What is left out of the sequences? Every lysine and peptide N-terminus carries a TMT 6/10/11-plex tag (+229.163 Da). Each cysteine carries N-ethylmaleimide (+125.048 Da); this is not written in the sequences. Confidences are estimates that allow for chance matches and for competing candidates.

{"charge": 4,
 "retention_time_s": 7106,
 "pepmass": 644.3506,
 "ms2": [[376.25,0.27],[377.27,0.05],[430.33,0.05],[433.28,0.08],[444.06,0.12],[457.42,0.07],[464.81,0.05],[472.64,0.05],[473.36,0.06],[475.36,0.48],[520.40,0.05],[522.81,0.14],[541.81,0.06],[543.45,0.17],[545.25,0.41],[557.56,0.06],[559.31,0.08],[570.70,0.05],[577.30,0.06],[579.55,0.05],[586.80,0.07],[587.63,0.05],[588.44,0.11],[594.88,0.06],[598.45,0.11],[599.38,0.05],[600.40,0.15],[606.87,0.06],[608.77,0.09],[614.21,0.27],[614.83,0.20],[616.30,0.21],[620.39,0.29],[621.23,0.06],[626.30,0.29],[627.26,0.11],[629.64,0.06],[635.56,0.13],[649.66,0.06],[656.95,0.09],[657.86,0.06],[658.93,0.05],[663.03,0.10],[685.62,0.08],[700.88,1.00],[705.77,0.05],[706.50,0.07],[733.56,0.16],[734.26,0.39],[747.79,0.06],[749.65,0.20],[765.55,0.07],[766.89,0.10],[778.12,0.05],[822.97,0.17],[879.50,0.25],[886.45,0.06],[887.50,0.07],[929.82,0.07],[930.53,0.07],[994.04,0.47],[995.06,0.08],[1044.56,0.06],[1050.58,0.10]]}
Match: IPHFGYCDEIDLTQLVK (99%)
Mods: only the fixed ones | Monoisotopic mass: 2573.3605 Da | Error: +4.9 ppm | Species: Mus musculus | Residues the ladder does not order: I1-H3, F4-I10, T13-Q14
Annotation:
| m/z | ion |
|---|---|
| 376.25 | y1 |
| 377.27 | y1 13C |
| 475.36 | y2 |
| 577.30 | b3 |
| 588.44 | y3 |
| 635.56 | b8-H2O++ or y9-H2O++ |
| 765.55 | b10++ |
| 822.97 | b11++ |
| 879.50 | b12++ |
| 930.53 | y6 |
| 994.04 | b14++ |
| 1050.58 | b15++ |

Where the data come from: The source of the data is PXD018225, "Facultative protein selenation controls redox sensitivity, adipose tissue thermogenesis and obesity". The sample material stems from Mus musculus. Tissue homogenized with TCEP and iodoacetamide or NEM alkylation, LysC/trypsin digestion, C18 SPE; nanoLC C18 180 min gradient, data-dependent MS/MS on Orbitrap (Fusion/Velos), some experiments with TMT SPS-MS3 quantitation. Proteins were subjected to digestion with trypsin. Recorded with CID fragmentation (instrument: LTQ Orbitrap Velos). The fragment scans are low resolution (about ±0.5 m/z).